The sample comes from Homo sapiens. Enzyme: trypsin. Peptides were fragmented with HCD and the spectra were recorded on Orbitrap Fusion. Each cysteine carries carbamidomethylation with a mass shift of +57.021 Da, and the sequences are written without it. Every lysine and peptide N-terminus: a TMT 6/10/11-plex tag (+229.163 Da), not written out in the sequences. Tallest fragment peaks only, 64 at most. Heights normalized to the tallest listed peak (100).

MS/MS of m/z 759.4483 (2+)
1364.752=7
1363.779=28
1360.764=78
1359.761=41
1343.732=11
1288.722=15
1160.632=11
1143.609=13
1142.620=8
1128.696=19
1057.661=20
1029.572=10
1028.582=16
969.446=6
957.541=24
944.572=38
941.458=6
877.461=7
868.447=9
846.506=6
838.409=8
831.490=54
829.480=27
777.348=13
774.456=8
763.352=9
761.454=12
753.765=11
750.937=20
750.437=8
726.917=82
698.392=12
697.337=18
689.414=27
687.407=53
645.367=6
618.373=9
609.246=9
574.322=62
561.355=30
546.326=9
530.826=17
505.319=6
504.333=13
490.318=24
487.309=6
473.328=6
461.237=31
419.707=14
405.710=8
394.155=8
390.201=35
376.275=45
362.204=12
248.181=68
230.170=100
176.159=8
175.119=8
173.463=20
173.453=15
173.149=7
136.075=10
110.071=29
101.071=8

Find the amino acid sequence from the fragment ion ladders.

The precursor at m/z 759.4483, charge 2+, has a neutral mass of 1516.882 Da.

From a start of water plus a proton (19.018), the y ions read from the C-terminal end:
y1 376.275: +357.257 = K(+229.16)
y2 490.318: +114.043 = N
y3 561.355: +71.037 = A
y4 689.414: +128.059 = Q
y6 831.490: +142.076 = tentatively A + A
y7 944.572: +113.082 = L/I
y8 1057.661: +113.089 = L/I
y9 1128.696: +71.035 = A
Difference between MH+ and the last y ion: 389.19 = C(+57.02) with the terminal +229.16

We read the b series from the N-terminus, starting from a proton (1.007):
b1 390.201: +389.194 = C(+57.02) with the terminal +229.16
b2 461.237: +71.036 = A
b3 574.322: +113.085 = L/I
b4 687.407: +113.085 = L/I
b6 829.480: +142.073 = tentatively A + A
b7 957.541: +128.061 = Q
b8 1028.582: +71.041 = A
b9 1142.620: +114.038 = N
From the end of the b ladder to the whole peptide (MH+, less water): 357.26 = K(+229.16)

Reading, N- to C-terminus: CALL<142.073>QANK (unresolved stretches are given as masses). Mass does not tell L from I, so L stands for either.

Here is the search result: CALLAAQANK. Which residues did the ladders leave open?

- AA: calculated 142.074, observed 142.073
Its calculated mass is 1516.880 Da, and the precursor gives 1516.882.

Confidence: 0.99
Peak annotations:
mz,ion
376.275,y1+
490.318,y2+
561.355,y3+
689.414,y4+
831.490,y6+
944.572,y7+
1057.661,y8+
1128.696,y9+
390.201,b1+
461.237,b2+
574.322,b3+
687.407,b4+
829.480,b6+
957.541,b7+
1028.582,b8+
1142.620,b9+
362.204,a1+
546.326,a3+
750.437,prec-H2O++
750.937,prec-NH3++
101.071,imm Q
230.170,tag ion